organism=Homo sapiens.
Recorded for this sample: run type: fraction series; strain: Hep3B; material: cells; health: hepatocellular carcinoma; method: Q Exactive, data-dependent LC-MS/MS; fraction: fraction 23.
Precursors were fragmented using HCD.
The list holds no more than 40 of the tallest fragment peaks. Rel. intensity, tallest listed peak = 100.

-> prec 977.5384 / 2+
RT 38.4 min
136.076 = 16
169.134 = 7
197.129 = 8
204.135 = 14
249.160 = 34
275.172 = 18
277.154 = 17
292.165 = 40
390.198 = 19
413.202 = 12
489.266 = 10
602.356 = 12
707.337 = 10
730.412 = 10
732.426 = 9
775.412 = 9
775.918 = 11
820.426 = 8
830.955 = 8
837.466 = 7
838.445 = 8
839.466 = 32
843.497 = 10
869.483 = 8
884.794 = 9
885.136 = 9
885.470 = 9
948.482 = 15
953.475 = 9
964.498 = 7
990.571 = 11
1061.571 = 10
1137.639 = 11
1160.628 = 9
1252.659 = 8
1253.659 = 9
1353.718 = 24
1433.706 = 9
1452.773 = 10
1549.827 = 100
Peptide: IYKPVTDFFLQLVDAGK, probability 0.99
PTMs: none; Chemical formula: C94H144N20O25; Calculated monoisotopic mass: 1953.0612 Da; Precursor error: +0.6 ppm; Bonds covered: 14 of 16; Protein: Leucine-rich PPR motif-containing protein, mitochondrial (LRPPRC, P42704); Residues: 1250-1266; Protein's organism: Homo sapiens; Residues whose order the peaks leave open: I1-Y2, G16-K17
Fragment ions:
| m/z | ion |
|---|---|
| 204.135 | y2 |
| 275.172 | y3 |
| 390.198 | y4 |
| 489.266 | y5 |
| 602.356 | y6 |
| 730.412 | y7 |
| 843.497 | y8 |
| 990.571 | y9 |
| 1137.639 | y10 |
| 1252.659 | y11 |
| 1353.718 | y12 |
| 1452.773 | y13 |
| 1549.827 | y14 |
| 775.412 | y14++ |
| 839.466 | y15++ |
| 277.154 | b2 |
| 830.955 | y15-NH3++ |
| 249.160 | a2 |
| 169.134 | PV-CO internal |
| 197.129 | PV internal |
| 292.165 | YK internal |
| 413.202 | PVTD internal |
| 707.337 | PVTDFF internal |
| 136.076 | imm. Y |
| 775.918 | y14++ iso1 |
| 1253.659 | y11 iso1 |